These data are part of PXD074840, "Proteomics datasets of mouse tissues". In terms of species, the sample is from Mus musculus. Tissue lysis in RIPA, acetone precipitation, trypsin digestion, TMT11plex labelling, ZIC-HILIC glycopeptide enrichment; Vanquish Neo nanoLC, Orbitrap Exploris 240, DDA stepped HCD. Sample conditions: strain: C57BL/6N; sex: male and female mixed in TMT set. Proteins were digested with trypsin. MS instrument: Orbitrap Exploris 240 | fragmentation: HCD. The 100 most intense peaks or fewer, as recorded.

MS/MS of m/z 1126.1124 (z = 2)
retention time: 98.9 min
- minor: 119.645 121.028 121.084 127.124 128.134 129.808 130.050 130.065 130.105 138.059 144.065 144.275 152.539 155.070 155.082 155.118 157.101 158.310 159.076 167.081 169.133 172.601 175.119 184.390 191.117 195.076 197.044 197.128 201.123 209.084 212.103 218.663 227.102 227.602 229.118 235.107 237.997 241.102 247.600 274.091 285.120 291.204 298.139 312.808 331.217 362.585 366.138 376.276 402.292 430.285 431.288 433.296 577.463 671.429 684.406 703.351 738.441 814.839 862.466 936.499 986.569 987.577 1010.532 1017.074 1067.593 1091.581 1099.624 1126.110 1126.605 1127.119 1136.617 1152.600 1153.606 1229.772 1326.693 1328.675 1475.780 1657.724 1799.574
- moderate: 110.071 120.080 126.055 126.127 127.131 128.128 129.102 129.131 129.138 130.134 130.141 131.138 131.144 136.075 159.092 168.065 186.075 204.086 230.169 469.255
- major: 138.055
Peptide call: [TMT6plex]-TVIQAEIDAAAELIDFFR 90%
Modifications: a TMT 6/10/11-plex tag on the N-terminus; Cleavages seen: 7 of 17; Source protein: Delta-1-pyrroline-5-carboxylate dehydrogenase, mitochondrial (Aldh4a1, Q8CHT0); Organism: Mus musculus; Observed mass: 2250.210 Da
Marked peaks: 120.080 imm. F, 121.084 imm. F 13C, 126.127 reporter ion, 127.124 reporter ion, 127.131 reporter ion, 128.128 reporter ion, 128.134 reporter ion, 129.131 reporter ion, 129.138 reporter ion, 130.134 reporter ion, 130.141 reporter ion, 131.138 reporter ion, 131.144 reporter ion, 175.119 y1, 230.169 tag ion, 331.217 b1, 402.292 a2, 430.285 b2, 431.288 b2 13C, 469.255 y3, 671.429 b4, 1010.532 y8, 1099.624 b8, 1126.110 parent^2+, 1126.605 parent^2+ 13C, 1152.600 y10, 1153.606 y10 13C